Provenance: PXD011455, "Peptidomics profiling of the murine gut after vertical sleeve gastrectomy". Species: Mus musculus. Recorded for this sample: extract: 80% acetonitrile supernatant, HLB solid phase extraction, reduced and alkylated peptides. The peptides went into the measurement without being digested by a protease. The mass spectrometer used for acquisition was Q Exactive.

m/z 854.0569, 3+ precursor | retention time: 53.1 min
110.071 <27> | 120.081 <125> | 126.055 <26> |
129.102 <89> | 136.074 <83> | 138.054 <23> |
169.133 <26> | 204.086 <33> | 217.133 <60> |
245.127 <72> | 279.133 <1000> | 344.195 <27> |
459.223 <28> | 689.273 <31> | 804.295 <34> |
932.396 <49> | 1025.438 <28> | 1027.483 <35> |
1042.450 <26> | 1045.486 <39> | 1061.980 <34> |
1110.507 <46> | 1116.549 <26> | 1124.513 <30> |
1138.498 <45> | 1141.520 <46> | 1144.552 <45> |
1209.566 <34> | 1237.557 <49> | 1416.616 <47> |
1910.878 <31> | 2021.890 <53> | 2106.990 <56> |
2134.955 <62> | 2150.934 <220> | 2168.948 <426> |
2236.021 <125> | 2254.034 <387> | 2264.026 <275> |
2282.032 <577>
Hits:
#1 FPVDDDDKIVGGYTC(+57.02)RENSIPY 90%
Mods: carbamidomethylation on C15; Monoisotopic mass: 2559.1588 Da; Precursor mass error: -3.9 ppm; Explained intensity: 80%; Source protein: Trypsin-5 (Try5, Q9QUK9); Protein positions: 16-37; Residues the ladder does not order: F1-P2, G11-S19, P21-Y22
Peak labels:
110.071 <27> = ? | 120.081 <125> = F immonium | 126.055 <26> = ? |
129.102 <89> = ? | 136.074 <83> = Y immonium | 138.054 <23> = ? |
169.133 <26> = ? | 204.086 <33> = ? | 217.133 <60> = a2 |
245.127 <72> = b2 | 279.133 <1000> = y2 | 344.195 <27> = b3 |
459.223 <28> = b4 | 689.273 <31> = b6 | 804.295 <34> = b7 |
932.396 <49> = b8 | 1025.438 <28> = ? | 1027.483 <35> = ? |
1042.450 <26> = ? | 1045.486 <39> = b9 | 1061.980 <34> = ? |
1110.507 <46> = ? | 1116.549 <26> = a10 | 1124.513 <30> = ? |
1138.498 <45> = ? | 1141.520 <46> = b20++ | 1144.552 <45> = b10 |
1209.566 <34> = ? | 1237.557 <49> = ? | 1416.616 <47> = y12 |
1910.878 <31> = ? | 2021.890 <53> = ? | 2106.990 <56> = ? |
2134.955 <62> = ? | 2150.934 <220> = b19-H2O | 2168.948 <426> = b19 |
2236.021 <125> = ? | 2254.034 <387> = a20 | 2264.026 <275> = b20-H2O |
2282.032 <577> = b20